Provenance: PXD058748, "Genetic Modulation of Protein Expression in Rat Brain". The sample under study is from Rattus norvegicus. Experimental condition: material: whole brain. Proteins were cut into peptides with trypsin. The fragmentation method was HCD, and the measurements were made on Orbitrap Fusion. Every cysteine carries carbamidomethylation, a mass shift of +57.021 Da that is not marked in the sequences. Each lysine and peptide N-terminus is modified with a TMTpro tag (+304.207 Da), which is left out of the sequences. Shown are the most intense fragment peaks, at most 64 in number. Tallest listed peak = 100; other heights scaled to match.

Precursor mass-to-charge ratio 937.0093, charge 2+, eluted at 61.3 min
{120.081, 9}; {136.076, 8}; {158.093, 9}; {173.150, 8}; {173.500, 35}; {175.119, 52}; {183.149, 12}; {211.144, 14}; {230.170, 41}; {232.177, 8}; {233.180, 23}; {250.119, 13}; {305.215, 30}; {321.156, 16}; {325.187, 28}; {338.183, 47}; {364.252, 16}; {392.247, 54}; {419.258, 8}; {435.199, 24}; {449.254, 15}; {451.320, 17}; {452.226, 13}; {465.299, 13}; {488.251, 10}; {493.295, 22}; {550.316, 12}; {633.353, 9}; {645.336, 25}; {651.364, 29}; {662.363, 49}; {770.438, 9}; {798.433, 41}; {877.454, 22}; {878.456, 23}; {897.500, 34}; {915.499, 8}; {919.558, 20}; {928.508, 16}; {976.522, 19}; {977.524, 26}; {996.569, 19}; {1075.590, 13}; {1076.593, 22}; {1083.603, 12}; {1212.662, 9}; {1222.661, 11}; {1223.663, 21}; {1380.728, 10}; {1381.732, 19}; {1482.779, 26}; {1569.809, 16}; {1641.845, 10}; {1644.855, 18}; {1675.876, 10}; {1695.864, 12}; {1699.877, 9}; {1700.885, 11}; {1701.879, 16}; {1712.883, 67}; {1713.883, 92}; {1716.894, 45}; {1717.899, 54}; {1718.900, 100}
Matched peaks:
* 120.081 = Imm-F
* 136.076 = Imm-Y
* 158.093 = y1-NH3
* 175.119 = y1
* 305.215 = intact tag
* 321.156 = y2-NH3
* 325.187 = internal PLN
* 338.183 = y2
* 364.252 = a1
* 392.247 = b1
* 435.199 = y3-NH3
* 452.226 = y3
* 465.299 = a2
* 488.251 = internal PLNY
* 493.295 = b2
* 550.316 = b3
* 633.353 = b4-H2O
* 645.336 = y5-NH3
* 651.364 = b4
* 662.363 = y5
* 770.438 = a5
* 798.433 = b5
* 877.454 = y7
* 878.456 = y7 M+1
* 897.500 = b6
* 976.522 = y8
* 996.569 = b7
* 1075.590 = y9
* 1083.603 = b8
* 1222.661 = y10
* 1380.728 = y12
Best match: STGTFVVSQPLNYR, very strong
Formula: C78[13C]7H134N20[15N]2O25
Monoisotopic mass: 1872.0066 Da
Precursor mass error: -1.4 ppm
Explained intensity: 45%
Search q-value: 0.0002
Species: Rattus norvegicus